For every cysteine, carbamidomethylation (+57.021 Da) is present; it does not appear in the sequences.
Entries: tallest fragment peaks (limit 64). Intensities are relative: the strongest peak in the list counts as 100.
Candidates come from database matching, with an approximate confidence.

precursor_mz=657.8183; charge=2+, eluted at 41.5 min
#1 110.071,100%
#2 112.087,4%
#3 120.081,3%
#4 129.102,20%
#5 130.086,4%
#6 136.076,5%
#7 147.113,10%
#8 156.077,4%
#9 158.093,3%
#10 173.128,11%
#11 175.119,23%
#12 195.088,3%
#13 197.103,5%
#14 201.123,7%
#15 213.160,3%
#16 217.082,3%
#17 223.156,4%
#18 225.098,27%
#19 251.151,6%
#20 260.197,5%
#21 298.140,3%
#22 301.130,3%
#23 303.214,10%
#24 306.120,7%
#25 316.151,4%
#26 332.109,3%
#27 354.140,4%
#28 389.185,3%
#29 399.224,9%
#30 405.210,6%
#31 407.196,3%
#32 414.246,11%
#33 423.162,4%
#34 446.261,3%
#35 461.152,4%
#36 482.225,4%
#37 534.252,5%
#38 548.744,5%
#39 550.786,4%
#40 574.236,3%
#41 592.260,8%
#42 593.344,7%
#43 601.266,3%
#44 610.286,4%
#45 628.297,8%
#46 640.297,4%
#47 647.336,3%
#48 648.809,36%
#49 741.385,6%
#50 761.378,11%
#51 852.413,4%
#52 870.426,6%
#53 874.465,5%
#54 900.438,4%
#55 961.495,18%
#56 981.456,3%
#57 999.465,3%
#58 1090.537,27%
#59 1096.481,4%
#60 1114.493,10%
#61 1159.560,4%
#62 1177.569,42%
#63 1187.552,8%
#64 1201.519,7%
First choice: HSESINIETER
Confidence: confident, 99%
Molecular formula: C53H87N17O22 | Calculated monoisotopic mass: 1313.6212 Da | Precursor mass error: +0.7 ppm | Backbone bonds with an ion: 9 of 10 | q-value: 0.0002 | Cleavage: one end was not made by the enzyme | Residues the ladder does not order: T9-E10
Explained peaks: y1 (175.12), y3 (405.21), y4 (534.25), y5 (647.34), y6 (761.38), y7 (874.47), y8 (961.50), y9 (1090.54), y10 (1177.57), b2 (225.10), b3 (354.14), y1-NH3 (158.09), y10-H2O (1159.56), b4-H2O (423.16), a2 (197.10), p-H2O^2+ (648.81), internal-SI-CO (173.13), internal-SI (201.12), internal-SE (217.08), immonium H (110.07), immonium R-NH3 (112.09)

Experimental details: Protease used: trypsin. Which instrument and fragmentation? Orbitrap Exploris 480 and HCD.